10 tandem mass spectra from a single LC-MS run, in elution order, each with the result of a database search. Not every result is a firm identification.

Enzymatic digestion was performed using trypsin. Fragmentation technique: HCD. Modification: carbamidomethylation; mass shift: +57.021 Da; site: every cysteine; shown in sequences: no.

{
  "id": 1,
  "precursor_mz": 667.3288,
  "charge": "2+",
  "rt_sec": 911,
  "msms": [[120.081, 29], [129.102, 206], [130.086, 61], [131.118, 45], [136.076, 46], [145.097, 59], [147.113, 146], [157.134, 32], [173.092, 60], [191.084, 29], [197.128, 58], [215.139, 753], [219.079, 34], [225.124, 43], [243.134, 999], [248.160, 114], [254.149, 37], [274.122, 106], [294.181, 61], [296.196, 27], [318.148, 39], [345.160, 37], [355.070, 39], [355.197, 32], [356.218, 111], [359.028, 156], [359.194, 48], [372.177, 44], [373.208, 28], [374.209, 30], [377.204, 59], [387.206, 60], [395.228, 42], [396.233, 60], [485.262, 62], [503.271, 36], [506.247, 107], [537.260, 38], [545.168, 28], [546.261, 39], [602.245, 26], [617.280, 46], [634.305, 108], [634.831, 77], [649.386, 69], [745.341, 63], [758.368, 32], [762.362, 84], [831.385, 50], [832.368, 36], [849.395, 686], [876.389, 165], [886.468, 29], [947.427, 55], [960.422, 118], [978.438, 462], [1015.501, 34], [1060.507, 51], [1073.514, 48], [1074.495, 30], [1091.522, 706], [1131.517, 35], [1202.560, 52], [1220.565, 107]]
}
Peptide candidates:
* LELESQQEETK | 0.99
Backbone bonds with an ion: 10 of 10; Measured neutral mass: 1332.643 Da; Order not fixed by the main ion series: none
Interpreted peaks: y1-18 at 129.102, y1-17 at 130.086, y1 at 147.113, a2 at 215.139, b2-18 at 225.124, b2 at 243.134, y2 at 248.160, b3 at 356.218, y3-18 at 359.194, int ELE at 372.177, y3 at 377.204, b4 at 485.262, y4 at 506.247, y9-18^2 at 537.260, y9^2 at 546.261, y5-17 at 617.280, y5 at 634.305, y6-17 at 745.341, y6 at 762.362, y7-18 at 831.385, y7-17 at 832.368, y7 at 849.395, y8-18 at 960.422, y8 at 978.438, y9-18 at 1073.514, y9-17 at 1074.495, y9 at 1091.522, y10-18 at 1202.560, y10 at 1220.565

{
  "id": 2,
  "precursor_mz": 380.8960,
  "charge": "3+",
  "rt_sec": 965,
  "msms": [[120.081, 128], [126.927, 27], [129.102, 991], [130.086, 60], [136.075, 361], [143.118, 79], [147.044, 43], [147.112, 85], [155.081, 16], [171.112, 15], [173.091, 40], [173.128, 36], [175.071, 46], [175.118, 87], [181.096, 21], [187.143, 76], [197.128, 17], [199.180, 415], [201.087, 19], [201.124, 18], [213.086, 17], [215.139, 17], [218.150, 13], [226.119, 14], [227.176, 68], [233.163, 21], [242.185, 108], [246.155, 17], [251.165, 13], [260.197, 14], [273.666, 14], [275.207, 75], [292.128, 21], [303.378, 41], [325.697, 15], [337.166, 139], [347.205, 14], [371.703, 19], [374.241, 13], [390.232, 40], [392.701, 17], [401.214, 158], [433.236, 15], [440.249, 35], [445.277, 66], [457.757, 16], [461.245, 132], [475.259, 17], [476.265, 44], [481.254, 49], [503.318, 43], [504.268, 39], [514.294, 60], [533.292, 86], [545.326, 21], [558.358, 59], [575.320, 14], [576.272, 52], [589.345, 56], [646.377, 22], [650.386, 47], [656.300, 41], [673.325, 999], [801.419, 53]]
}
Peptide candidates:
* LILKPDNTAR | 0.99
Backbone bonds with an ion: 9 of 9; Measured neutral mass: 1139.666 Da; Order not fixed by the main ion series: none
Interpreted peaks: int TA-18 at 155.081, int TA at 173.091, y1 at 175.118, a2 at 199.180, int PD at 213.086, b2 at 227.176, int LK at 242.185, y2 at 246.155, y6^2 at 337.166, y3 at 347.205, y7-17^2 at 392.701, y7^2 at 401.214, y8^2 at 457.757, y4 at 461.245, y9^2 at 514.294, y5 at 576.272, y6-17 at 656.300, y6 at 673.325, y7 at 801.419

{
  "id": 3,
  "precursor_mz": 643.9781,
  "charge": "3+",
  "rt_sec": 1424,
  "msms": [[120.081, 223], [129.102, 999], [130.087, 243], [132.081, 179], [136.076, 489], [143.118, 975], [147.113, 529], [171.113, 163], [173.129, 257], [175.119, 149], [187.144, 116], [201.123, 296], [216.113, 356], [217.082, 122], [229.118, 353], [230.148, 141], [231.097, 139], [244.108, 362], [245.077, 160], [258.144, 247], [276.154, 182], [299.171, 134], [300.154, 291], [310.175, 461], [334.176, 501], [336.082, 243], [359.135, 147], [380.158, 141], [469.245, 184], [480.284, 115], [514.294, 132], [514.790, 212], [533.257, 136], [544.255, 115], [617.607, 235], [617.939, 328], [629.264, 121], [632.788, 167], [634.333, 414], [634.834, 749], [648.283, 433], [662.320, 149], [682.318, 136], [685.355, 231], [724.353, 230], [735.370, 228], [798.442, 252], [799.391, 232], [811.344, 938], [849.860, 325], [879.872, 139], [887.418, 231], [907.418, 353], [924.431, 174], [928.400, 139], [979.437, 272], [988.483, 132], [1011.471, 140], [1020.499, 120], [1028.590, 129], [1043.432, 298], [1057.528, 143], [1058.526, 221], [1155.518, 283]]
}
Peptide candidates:
* IKDGM(ox)TIGSSLYDEEGAK | 0.90
Backbone bonds with an ion: 8 of 17; Measured neutral mass: 1928.912 Da; Order not fixed by the main ion series: I1-T6, G8-S9, E14-A17
Interpreted peaks: y1-18 at 129.102, y1-17 at 130.087, immonium Y at 136.076, y1 at 147.113, y2-17 at 201.123, y3-17 at 258.144, y5 at 533.257, y6 at 648.283, b6 at 662.320, y7 at 811.344, y8 at 924.431, b10-18 at 988.483, y9 at 1011.471, y11 at 1155.518

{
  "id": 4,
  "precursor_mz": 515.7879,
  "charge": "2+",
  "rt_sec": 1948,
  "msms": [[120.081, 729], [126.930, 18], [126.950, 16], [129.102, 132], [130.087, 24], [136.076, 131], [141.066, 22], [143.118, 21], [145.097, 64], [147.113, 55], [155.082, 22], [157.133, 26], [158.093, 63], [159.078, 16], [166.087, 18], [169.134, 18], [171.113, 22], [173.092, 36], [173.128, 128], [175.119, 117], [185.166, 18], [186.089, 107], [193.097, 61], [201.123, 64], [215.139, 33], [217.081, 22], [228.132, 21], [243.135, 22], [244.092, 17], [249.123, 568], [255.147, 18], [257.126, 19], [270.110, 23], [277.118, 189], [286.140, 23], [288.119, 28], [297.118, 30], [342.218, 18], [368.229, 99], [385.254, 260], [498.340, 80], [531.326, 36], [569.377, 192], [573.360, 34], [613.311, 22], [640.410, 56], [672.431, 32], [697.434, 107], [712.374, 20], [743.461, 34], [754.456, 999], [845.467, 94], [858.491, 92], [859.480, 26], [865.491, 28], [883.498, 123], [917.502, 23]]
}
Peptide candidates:
* FEGGAAIPLR | 0.99
Backbone bonds with an ion: 8 of 9; Measured neutral mass: 1029.561 Da; Order not fixed by the main ion series: P8-L9
Interpreted peaks: immonium F at 120.081, y1-17 at 158.093, y1 at 175.119, int EGG at 244.092, a2 at 249.123, int GGAA at 257.126, b2 at 277.118, y3-17 at 368.229, y3 at 385.254, y4 at 498.340, y5 at 569.377, y6 at 640.410, y7 at 697.434, y8 at 754.456, y9-18 at 865.491, y9 at 883.498

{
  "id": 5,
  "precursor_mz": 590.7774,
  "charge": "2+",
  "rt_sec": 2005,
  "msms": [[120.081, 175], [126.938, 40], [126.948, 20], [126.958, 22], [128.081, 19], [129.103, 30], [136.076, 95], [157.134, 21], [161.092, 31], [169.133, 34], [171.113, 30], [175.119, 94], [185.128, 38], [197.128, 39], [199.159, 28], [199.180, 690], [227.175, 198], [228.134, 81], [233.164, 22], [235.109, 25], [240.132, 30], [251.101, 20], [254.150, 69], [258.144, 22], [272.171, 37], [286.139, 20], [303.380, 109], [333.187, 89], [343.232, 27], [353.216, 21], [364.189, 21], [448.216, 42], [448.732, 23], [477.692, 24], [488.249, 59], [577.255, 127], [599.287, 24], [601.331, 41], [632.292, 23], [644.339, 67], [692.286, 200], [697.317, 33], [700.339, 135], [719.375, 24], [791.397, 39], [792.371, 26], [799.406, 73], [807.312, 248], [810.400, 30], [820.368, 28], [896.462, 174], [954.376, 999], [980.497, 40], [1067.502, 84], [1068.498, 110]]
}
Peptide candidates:
* LIFDDEDSAR | 0.99
Backbone bonds with an ion: 7 of 9; Measured neutral mass: 1179.540 Da; Order not fixed by the main ion series: S8-A9
Interpreted peaks: immonium F at 120.081, y1 at 175.119, a2 at 199.180, b2 at 227.175, y3 at 333.187, y4 at 448.216, y8^2 at 477.692, y5 at 577.255, y6 at 692.286, y7 at 807.312, y8 at 954.376

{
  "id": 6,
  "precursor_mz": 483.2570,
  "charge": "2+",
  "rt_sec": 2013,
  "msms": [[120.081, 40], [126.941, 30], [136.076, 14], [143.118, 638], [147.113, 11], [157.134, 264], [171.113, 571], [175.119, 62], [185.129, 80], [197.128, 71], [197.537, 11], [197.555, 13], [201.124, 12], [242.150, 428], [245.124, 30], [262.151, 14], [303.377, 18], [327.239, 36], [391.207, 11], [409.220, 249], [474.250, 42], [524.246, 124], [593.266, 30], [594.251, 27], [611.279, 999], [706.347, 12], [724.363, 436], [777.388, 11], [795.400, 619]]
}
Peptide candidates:
* GLAISDFSR | 0.99
Backbone bonds with an ion: 7 of 8; Measured neutral mass: 964.499 Da; Order not fixed by the main ion series: G1-L2
Interpreted peaks: immonium F at 120.081, a2 at 143.118, int LA-28 at 157.134, b2 at 171.113, y1 at 175.119, int LA at 185.129, int IS at 201.124, b3 at 242.150, y2-17 at 245.124, y2 at 262.151, y3-18 at 391.207, y3 at 409.220, precursor-18^2 at 474.250, y4 at 524.246, y5-18 at 593.266, y5-17 at 594.251, y5 at 611.279, y6-18 at 706.347, y6 at 724.363, y7-18 at 777.388, y7 at 795.400

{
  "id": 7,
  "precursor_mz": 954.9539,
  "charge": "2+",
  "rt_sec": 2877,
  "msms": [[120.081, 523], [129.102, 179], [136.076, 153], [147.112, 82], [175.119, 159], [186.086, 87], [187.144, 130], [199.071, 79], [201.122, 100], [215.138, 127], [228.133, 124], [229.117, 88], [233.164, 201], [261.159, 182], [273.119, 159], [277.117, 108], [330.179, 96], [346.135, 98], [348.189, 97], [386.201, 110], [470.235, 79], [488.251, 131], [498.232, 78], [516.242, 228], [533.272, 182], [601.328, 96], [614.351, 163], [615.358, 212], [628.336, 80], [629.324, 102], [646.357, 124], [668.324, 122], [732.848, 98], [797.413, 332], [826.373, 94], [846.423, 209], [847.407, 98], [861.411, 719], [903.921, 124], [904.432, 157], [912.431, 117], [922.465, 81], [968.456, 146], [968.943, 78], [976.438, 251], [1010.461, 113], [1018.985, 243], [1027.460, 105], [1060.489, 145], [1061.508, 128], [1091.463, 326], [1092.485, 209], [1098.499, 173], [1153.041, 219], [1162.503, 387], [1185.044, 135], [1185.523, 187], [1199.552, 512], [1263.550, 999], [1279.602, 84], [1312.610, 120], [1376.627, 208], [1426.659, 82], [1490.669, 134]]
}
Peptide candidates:
* LFSANITADDPEEM(ox)IAR | 0.99
Backbone bonds with an ion: 10 of 16; Measured neutral mass: 1907.893 Da; Order not fixed by the main ion series: L1-F2, P11-A16
Interpreted peaks: immonium F at 120.081, y1 at 175.119, int AN at 186.086, int IT-28 at 187.144, int IT at 215.138, int NI at 228.133, a2 at 233.164, b2 at 261.159, int SAN at 273.119, b3-18 at 330.179, b3 at 348.189, int SANI at 386.201, b5-17 at 516.242, b5 at 533.272, b6-18 at 628.336, b6-17 at 629.324, b6 at 646.357, y7-64 at 797.413, y7 at 861.411, y8 at 976.438, y9-64 at 1027.460, y9 at 1091.463, y10-64 at 1098.499, y10 at 1162.503, y11-64 at 1199.552, y11 at 1263.550, y12 at 1376.627, y13 at 1490.669

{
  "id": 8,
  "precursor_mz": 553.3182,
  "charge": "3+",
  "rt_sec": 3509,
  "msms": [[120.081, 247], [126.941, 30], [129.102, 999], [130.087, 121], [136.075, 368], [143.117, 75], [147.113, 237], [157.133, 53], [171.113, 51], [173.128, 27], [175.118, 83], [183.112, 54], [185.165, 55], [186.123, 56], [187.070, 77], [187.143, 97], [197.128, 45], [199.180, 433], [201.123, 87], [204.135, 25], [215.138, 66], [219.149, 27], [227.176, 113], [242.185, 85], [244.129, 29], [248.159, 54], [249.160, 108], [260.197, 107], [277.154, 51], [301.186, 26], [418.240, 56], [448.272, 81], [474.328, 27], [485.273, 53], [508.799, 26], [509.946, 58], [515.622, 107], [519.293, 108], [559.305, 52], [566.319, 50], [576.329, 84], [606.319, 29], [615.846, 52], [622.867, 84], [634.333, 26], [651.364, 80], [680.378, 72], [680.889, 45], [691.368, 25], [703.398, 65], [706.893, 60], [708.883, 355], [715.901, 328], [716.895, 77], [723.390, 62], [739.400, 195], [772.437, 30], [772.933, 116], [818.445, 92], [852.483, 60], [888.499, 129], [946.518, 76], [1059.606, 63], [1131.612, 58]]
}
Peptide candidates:
* LKDAVDKGDLETILK | 0.99
Backbone bonds with an ion: 11 of 14; Measured neutral mass: 1656.933 Da; Order not fixed by the main ion series: G8-E11
Interpreted peaks: y1-18 at 129.102, y1-17 at 130.087, y1 at 147.113, y3^2 at 187.143, b2 at 242.185, y2 at 260.197, y4 at 474.328, y9^2 at 508.799, y14^3 at 515.622, b10-18^2 at 519.293, y10^2 at 566.319, y11^2 at 615.846, b12-18^2 at 634.333, y12^2 at 651.364, b13-17^2 at 691.368, y13^2 at 708.883, y14^2 at 772.933, y8 at 888.499, y10 at 1131.612

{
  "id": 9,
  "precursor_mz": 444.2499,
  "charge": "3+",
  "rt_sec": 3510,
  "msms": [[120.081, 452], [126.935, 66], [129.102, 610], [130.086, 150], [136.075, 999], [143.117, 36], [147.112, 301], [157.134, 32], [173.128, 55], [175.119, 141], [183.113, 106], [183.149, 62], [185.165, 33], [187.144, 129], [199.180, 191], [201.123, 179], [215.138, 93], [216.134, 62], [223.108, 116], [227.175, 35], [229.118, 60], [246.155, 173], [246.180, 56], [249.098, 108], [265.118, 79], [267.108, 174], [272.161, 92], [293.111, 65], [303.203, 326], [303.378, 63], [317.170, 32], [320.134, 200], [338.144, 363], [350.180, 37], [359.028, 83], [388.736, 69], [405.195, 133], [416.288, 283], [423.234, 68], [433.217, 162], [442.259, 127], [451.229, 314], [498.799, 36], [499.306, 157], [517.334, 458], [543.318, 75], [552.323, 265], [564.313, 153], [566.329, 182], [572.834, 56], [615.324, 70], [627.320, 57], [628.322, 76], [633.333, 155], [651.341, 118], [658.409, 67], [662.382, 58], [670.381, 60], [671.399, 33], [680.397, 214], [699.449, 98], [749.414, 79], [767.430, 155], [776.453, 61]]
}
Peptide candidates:
* EHALLSYTLGVK | 0.99
Backbone bonds with an ion: 10 of 11; Measured neutral mass: 1329.728 Da; Order not fixed by the main ion series: E1-H2
Interpreted peaks: y1-18 at 129.102, y1-17 at 130.086, immonium Y at 136.075, y1 at 147.112, int LS-28 at 173.128, int LS-18 at 183.113, int TL-28 at 187.144, int LL-28 at 199.180, int LS at 201.123, int TL at 215.138, int LL at 227.175, y2 at 246.180, b2-18 at 249.098, int YT at 265.118, b2 at 267.108, int TLG at 272.161, y3 at 303.203, b6-18^2 at 317.170, b3-18 at 320.134, b3 at 338.144, y4 at 416.288, a4 at 423.234, b4-18 at 433.217, b4 at 451.229, y5 at 517.334, b5 at 564.313, b6-18 at 633.333, b6 at 651.341, y6-18 at 662.382, y6 at 680.397, y7-18 at 749.414, y7 at 767.430

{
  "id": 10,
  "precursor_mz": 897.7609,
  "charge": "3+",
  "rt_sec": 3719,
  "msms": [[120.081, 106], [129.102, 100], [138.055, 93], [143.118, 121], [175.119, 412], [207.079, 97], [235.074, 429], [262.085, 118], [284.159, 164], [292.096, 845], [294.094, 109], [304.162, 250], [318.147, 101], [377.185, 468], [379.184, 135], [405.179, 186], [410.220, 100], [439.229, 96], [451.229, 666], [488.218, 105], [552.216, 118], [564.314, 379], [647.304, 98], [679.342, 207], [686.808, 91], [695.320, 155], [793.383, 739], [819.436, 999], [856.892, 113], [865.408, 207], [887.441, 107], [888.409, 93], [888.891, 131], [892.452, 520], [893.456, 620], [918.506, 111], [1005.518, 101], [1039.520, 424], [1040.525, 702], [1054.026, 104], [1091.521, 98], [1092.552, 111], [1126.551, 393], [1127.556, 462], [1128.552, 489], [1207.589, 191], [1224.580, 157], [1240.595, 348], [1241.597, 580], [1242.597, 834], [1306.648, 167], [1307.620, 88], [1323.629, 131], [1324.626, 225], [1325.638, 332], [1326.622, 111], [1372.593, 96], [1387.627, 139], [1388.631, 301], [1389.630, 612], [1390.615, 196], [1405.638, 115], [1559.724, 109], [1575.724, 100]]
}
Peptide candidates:
* TTVMDVYNSM(ox)AGVVDSSVPNNLFSK | 0.80
* TTVM(ox)DVYNSMAGVVDSSVPNNLFSK | 0.10
Measured neutral mass: 2690.261 Da
Interpreted peaks, assuming the first: immonium F at 120.081, y1-18 at 129.102, b3-18 at 284.159, y7^2 at 410.220, b6 at 647.304, y7 at 819.436, y8 at 918.506, y9 at 1005.518, y10 at 1092.552, y11 at 1207.589, y12 at 1306.648